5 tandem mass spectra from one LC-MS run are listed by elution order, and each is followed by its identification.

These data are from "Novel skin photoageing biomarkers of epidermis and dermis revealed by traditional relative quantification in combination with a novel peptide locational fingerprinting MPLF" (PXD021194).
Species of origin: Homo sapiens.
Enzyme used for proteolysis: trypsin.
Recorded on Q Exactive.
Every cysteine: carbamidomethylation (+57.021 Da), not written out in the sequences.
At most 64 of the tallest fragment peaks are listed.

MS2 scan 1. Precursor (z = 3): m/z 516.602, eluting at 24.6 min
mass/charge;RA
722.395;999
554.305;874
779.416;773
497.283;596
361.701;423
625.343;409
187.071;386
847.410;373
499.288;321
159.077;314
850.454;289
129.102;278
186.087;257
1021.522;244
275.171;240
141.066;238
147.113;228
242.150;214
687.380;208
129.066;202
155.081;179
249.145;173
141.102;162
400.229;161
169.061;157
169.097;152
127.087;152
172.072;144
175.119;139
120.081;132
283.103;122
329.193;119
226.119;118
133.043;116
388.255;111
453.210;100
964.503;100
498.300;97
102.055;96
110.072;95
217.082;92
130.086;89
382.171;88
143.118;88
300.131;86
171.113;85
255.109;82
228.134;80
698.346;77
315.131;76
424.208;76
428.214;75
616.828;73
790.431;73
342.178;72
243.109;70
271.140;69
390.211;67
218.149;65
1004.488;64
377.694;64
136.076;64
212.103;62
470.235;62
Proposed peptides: {"GEIGAVGNAGPAGPAGPR": 0.99}
Elemental formula: C65H106N22O22; Theoretical neutral mass: 1546.7852 Da; Measured neutral mass: 1546.784 Da
What each peak is: y1+ = 175.119, y3+ = 329.193, y4+ = 400.229, y5+ = 497.283, y5++ = 249.145, y6+ = 554.305, y7+ = 625.343, y8+ = 722.395, y8++ = 361.701, y9+ = 779.416, y9++ = 390.211, y10+ = 850.454, y11+ = 964.503, y12+ = 1021.522, b2+ = 187.071, b5+ = 428.214, b8+ = 698.346, y12-NH3+ = 1004.488, b2-H2O+ = 169.061, a2+ = 159.077, int. GP-CO = 127.087, int. GA = 129.066, int. PA-CO = 141.102, int. IG-CO = 143.118, int. GP = 155.081, int. PA = 169.097, int. IG = 171.113, int. GN = 172.072, int. NA = 186.087, int. AGP = 226.119, int. GAV = 228.134, int. IGA = 242.150, int. GNA = 243.109, int. VGN = 271.140, int. GNAG = 300.131, int. AVGN = 342.178, immonium E = 102.055

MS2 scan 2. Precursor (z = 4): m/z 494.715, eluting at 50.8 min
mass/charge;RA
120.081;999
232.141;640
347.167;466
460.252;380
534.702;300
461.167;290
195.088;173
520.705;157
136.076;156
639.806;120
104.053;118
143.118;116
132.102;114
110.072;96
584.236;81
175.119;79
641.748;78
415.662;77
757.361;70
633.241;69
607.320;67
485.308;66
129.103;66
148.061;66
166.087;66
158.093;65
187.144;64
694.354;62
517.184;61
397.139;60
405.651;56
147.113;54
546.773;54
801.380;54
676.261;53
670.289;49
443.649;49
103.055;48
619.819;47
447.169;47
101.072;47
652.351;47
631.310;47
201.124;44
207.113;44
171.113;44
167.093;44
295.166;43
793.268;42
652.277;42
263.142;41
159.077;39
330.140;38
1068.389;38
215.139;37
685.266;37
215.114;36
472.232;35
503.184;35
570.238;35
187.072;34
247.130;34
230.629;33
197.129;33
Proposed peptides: {"GHGEDHCQFVDSFLDGR": 0.99}
Elemental formula: C83H118N26O29S; Theoretical neutral mass: 1974.8279 Da; Measured neutral mass: 1974.831 Da
What each peak is: y1+ = 175.119, y2+ = 232.141, y3+ = 347.167, y4+ = 460.252, y4++ = 230.629, y5+ = 607.320, y6+ = 694.354, b2+ = 195.088, b6+ = 633.241, b7+ = 793.268, b7++ = 397.139, b8++ = 461.167, b9+ = 1068.389, b9++ = 534.702, b10++ = 584.236, b11++ = 641.748, b12++ = 685.266, y1-NH3+ = 158.093, y2-NH3+ = 215.114, y3-NH3+ = 330.140, b12-H2O++ = 676.261, a2+ = 167.093, int. GE-CO = 159.077, int. GE = 187.072, immonium Q = 101.072, immonium H = 110.072, immonium F = 120.081

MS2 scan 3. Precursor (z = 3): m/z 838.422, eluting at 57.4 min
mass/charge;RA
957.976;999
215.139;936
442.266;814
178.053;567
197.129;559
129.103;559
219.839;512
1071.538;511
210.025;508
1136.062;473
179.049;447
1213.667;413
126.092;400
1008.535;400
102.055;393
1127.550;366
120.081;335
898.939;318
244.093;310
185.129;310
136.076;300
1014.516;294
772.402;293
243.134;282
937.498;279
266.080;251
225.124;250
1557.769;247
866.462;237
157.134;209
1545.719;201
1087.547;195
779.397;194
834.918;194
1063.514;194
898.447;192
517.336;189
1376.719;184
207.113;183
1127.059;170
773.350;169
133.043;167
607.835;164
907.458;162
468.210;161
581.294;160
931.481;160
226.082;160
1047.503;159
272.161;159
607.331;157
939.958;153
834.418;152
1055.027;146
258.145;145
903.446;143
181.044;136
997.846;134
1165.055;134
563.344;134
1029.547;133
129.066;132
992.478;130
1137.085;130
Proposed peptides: {"EIENLTQQYEEKAAAYDKLEK": 0.99}
Elemental formula: C110H173N27O40; Theoretical neutral mass: 2512.2333 Da; Measured neutral mass: 2512.244 Da
What each peak is: y4+ = 517.336, y7+ = 866.462, y8+ = 937.498, y9+ = 1008.535, y13+ = 1557.769, y13++ = 779.397, y15++ = 907.458, y16++ = 957.976, y17++ = 1014.516, y18++ = 1071.538, y19++ = 1136.062, b2+ = 243.134, y1-H2O+ = 129.103, y2-H2O+ = 258.145, y14-H2O++ = 834.418, y15-H2O++ = 898.447, y15-NH3++ = 898.939, y19-H2O++ = 1127.059, y19-NH3++ = 1127.550, b2-H2O+ = 225.124, b4-H2O+ = 468.210, b5-H2O+ = 581.294, a1+ = 102.055, a2+ = 215.139, int. EN-H2O = 226.082, int. EN = 244.093, immonium Y = 136.076, y14-H2O++ isotope = 834.918

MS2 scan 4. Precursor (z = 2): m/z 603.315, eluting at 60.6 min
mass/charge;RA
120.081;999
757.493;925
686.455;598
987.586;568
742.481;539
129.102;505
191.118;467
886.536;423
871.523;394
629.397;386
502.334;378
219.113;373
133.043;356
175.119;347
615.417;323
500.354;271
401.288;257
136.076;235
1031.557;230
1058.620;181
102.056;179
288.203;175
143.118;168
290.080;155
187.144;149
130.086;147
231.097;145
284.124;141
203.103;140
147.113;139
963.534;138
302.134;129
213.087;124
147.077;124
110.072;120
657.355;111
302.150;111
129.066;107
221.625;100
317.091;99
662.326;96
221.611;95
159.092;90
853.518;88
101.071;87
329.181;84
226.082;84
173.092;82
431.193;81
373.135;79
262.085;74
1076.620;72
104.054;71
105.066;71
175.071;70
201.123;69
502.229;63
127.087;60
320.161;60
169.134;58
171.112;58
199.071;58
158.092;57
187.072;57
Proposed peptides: {"SSCELEVLLR": 0.99}
Elemental formula: C50H88N14O18S; Theoretical neutral mass: 1204.6122 Da; Measured neutral mass: 1204.615 Da
What each peak is: y1+ = 175.119, y2+ = 288.203, y3+ = 401.288, y4+ = 500.354, y5+ = 629.397, y6+ = 742.481, y7+ = 871.523, y8+ = 1031.557, b2+ = 175.071, y1-NH3+ = 158.092, y7-H2O+ = 853.518, b3-H2O+ = 317.091, a2+ = 147.077, immonium E = 102.056, immonium C(cam) = 133.043
Probably co-isolated: FATEAAITILR [z=2] - b2+ = 219.113, b3+ = 320.161, y4+ = 502.334, y5+ = 615.417, y6+ = 686.455, y7+ = 757.493, y8+ = 886.536, y9+ = 987.586, y10+ = 1058.620

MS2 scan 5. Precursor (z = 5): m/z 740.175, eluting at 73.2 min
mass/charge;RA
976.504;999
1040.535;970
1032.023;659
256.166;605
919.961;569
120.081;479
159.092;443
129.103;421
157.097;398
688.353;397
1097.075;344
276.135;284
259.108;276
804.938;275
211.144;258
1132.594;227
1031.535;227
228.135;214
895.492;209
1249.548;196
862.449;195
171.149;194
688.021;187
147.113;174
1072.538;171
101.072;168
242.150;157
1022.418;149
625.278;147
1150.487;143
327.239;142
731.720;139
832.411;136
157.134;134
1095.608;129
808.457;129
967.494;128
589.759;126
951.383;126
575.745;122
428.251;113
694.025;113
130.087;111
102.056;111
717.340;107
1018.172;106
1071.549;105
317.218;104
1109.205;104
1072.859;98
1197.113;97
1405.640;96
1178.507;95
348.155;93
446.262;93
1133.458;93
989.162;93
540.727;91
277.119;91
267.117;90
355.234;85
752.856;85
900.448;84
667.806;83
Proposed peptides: {"VGVVQYSHEGTFEAIQLDDERIDSLSSFKEAVK": 0.99}
Elemental formula: C163H254N42O56; Theoretical neutral mass: 3695.8319 Da; Measured neutral mass: 3695.839 Da
What each peak is: y1+ = 147.113, y3+ = 317.218, y4+ = 446.262, y7+ = 808.457, y8+ = 895.492, y10+ = 1095.608, y14++ = 804.938, y15++ = 862.449, y16++ = 919.961, y17++ = 976.504, y18++ = 1040.535, y18+++ = 694.025, y19++ = 1097.075, y19+++ = 731.720, y20++ = 1132.594, y21++ = 1197.113, b2+ = 157.097, b3+ = 256.166, b4+ = 355.234, b13++ = 717.340, b14++ = 752.856, y1-NH3+ = 130.087, y4-H2O+ = 428.251, y17-H2O++ = 967.494, y18-H2O++ = 1031.535, y18-NH3++ = 1032.023, a2+ = 129.103, a4+ = 327.239, int. VQ = 228.135, int. IQ = 242.150, int. FE-H2O = 259.108, int. FE = 277.119, int. FEA = 348.155, immonium Q = 101.072, immonium E = 102.056, immonium F = 120.081